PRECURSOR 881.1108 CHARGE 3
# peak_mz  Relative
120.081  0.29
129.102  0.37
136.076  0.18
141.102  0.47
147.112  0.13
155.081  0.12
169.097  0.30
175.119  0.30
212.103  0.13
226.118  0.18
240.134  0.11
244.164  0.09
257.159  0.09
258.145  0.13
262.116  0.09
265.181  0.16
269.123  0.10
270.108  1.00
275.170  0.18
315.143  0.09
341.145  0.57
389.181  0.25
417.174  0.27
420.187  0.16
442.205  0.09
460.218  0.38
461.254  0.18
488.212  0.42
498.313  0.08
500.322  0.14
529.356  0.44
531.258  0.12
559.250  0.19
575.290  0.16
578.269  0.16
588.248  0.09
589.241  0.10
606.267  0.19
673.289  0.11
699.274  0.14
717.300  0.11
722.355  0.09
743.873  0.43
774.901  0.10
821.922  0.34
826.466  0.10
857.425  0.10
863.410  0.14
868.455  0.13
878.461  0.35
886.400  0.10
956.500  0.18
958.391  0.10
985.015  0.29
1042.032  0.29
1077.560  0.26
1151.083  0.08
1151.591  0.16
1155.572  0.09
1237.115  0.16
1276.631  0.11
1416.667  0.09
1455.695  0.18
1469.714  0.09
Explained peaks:
175.119	y1 +R
743.873	y14++
821.922	y16++ +GV
878.461	y17++ +L
956.500	y19++ +GV
985.015	y20++ +G
1042.032	y21++ +N
1077.560	y22++ +A
1151.083	y23++ +F
1237.115	y25++ +GD
857.425	y26+++ +P
169.097	b2 +AP
226.118	b3 +G
341.145	b4 +D
488.212	b5 +F
559.250	b6 +A
673.289	b7 +N
886.400	b10 +GGV
1155.572	b13 +LGV
1469.714	y14-NH3
1276.631	y26-H2O++
141.102	a2
460.218	a5
531.258	a6
155.081	int. PG
212.103	int. PN
269.123	int. PNG
270.108	int. PGD
417.174	int. PGDF
120.081	immonium F
1151.591	y23++ M+1
Peptide candidates:
1. APGDFANGGVLGVPNGSTMPLGEARTR | 0.90
Mods: none
Monoisotopic mass: 2640.3078 Da
Precursor error: +1.0 ppm
Explained intensity: 62%
Bonds covered: 12 of 26
Protein match: Uncharacterized protein (PCOR1329_LOCUS81751, A0ABN9Y4X5)
Neutral mass: 2640.311 Da

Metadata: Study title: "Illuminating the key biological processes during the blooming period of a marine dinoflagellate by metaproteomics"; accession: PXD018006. Origin (species): Prorocentrum donghaiense. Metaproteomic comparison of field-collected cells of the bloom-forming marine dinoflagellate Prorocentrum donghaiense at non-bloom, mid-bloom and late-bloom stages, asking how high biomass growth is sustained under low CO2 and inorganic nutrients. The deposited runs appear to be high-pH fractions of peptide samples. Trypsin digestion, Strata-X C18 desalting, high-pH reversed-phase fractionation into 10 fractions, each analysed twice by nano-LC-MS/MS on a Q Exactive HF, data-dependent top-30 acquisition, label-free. Recorded for this sample: material: cells (field phytoplankton); setting: coastal sea, dinoflagellate bloom area; extract: tryptic peptides, high-pH reversed-phase fraction. Peptides were produced with trypsin as the protease. Instrument used: Q Exactive HF. Fragmentation used: HCD.